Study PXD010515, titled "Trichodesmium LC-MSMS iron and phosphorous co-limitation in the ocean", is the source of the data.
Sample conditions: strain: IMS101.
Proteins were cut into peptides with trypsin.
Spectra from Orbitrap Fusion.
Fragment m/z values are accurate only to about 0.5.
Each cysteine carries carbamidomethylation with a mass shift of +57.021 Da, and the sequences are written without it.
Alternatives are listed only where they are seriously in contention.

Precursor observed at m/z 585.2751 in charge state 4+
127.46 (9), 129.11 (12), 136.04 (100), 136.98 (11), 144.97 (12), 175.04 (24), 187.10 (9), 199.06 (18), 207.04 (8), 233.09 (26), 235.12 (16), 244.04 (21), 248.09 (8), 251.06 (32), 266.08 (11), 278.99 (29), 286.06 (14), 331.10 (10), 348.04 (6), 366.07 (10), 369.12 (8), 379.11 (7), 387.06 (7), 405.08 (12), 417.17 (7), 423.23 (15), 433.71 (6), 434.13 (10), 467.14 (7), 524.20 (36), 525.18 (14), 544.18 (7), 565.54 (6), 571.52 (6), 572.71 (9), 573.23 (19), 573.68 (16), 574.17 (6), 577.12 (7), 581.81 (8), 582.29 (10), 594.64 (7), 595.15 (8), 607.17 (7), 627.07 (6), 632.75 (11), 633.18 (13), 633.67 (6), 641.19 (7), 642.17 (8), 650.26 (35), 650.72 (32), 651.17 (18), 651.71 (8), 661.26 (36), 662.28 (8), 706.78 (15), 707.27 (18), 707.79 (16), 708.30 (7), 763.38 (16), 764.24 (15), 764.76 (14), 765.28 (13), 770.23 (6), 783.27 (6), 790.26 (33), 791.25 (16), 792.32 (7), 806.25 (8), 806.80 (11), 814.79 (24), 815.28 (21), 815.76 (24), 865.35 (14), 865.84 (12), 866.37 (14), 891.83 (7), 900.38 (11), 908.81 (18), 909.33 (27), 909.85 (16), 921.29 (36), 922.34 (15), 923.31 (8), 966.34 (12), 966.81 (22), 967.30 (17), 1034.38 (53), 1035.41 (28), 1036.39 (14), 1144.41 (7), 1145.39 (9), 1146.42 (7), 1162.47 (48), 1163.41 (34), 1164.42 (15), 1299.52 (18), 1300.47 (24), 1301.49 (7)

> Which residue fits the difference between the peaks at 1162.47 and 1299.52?
The gap amounts to 137.05; the matching residue is histidine (H) at residue mass 137.06.

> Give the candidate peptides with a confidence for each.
{"SGVYDSTTDIHQLMEHTFTR": "99%"}

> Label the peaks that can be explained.
175.04: y(1)
423.23: y(3)
524.20: y(4)
661.26: y(5)
331.10: y(5)^2
790.26: y(6)
921.29: y(7)
1034.38: y(8)
1162.47: y(9)
581.81: y(9)^2
1299.52: y(10)
650.26: y(10)^2
434.13: y(10)^3
707.27: y(11)^2
764.76: y(12)^2
814.79: y(13)^2
865.35: y(14)^2
908.81: y(15)^2
966.81: y(16)^2
144.97: b(2)
244.04: b(3)
1144.41: y(9)-H2O
641.19: y(10)-H2O^2
379.11: a(4)
783.27: a(8)
136.04: imm(Y)
525.18: y(4) M+1
662.28: y(5) M+1
791.25: y(6) M+1
922.34: y(7) M+1
1035.41: y(8) M+1
1163.41: y(9) M+1

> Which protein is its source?
Hydrogen:quinone oxidoreductase (Tery_3368, Q10Z54), residues 288 to 307.

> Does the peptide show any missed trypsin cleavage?
No missed sites.